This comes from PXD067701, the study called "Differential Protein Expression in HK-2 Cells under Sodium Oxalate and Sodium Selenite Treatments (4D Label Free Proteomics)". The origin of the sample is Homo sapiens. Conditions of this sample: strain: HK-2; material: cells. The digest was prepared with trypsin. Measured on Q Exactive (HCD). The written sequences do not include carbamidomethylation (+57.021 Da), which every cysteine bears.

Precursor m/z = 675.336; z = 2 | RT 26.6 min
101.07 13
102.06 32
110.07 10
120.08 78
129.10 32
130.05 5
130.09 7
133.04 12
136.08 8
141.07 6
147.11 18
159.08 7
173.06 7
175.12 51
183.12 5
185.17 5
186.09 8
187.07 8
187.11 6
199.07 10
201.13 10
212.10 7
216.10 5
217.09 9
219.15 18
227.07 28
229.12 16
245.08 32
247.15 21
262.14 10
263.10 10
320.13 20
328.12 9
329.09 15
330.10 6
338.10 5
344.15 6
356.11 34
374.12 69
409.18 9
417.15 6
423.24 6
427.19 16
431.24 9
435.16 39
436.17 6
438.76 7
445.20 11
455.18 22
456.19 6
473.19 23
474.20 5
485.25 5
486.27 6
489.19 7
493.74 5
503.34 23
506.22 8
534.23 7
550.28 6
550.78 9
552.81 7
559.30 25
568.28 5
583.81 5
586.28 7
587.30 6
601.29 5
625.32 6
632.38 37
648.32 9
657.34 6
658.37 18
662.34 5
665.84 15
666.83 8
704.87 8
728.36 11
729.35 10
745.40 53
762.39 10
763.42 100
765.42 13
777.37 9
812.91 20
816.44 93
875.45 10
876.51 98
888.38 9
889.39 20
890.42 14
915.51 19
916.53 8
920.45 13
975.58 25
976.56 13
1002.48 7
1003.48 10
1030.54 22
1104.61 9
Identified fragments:
101.07	imm. Q
120.08	imm. F
173.06	b2
175.12	y1
320.13	b3
417.15	b4-H2O
431.24	y3
435.16	b4
559.30	y4
658.37	y5
745.40	y6
816.44	y7
915.51	y8
1030.54	y9
Sequence: DGFDVASVQQQR - 99%
Modifications: none
Chemical formula: C56H88N18O21
Calculated mass: 1348.6371 Da
Share of listed intensity explained: 27%
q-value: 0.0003
Species: Homo sapiens
Peptide ends: one end was not made by the enzyme